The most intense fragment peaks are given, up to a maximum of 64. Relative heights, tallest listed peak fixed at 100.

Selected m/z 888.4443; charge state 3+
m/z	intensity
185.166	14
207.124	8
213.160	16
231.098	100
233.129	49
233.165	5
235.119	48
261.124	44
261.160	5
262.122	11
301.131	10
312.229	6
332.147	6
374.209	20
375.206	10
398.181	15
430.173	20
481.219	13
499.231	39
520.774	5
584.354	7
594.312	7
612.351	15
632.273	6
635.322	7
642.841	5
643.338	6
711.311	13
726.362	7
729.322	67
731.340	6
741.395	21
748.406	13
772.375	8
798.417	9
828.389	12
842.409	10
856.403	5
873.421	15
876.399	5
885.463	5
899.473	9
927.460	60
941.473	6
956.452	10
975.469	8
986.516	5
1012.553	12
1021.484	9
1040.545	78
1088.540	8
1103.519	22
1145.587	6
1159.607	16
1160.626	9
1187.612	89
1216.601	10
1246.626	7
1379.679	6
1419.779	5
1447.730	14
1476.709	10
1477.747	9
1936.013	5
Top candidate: VLVYHEGELFPYLFNIPHYTPD (99%)
Precursor error: +0.1 ppm
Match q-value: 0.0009
Termini: one end was not made by the enzyme
Annotation:
185.17	a2
207.12	internal-PH-CO
213.16	b2
231.10	y2
233.13	internal-PY-CO
233.17	internal-LF-CO
235.12	internal-PH
261.12	internal-PY
261.16	internal-LF
262.12	internal-FN
301.13	internal-YH
312.23	b3
332.15	y3
374.21	internal-PYL
375.21	internal-LFN
398.18	internal-PHY
430.17	internal-YHE
499.23	internal-PHYT
520.77	b9^2
584.35	a5
594.31	b10^2
612.35	b5
632.27	y5
635.32	internal-PYLFN
642.84	b11^2
643.34	b11^2 iso1
711.31	y6-H2O
729.32	y6
741.40	b6
748.41	internal-PYLFNI
798.42	b7
842.41	y7
927.46	b8
956.45	y8
1012.55	a9
1040.55	b9
1103.52	y9
1187.61	b10
1216.60	y10
1379.68	y11
1447.73	b12
1476.71	y12

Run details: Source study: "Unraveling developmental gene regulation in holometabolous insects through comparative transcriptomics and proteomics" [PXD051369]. Sample from Bombyx mori. Conditions of this sample: material: whole animal; time: pupa, day 3 post-pupation; stage: pupa. The proteins were cleaved with trypsin. Instrument: Orbitrap Exploris 480, HCD.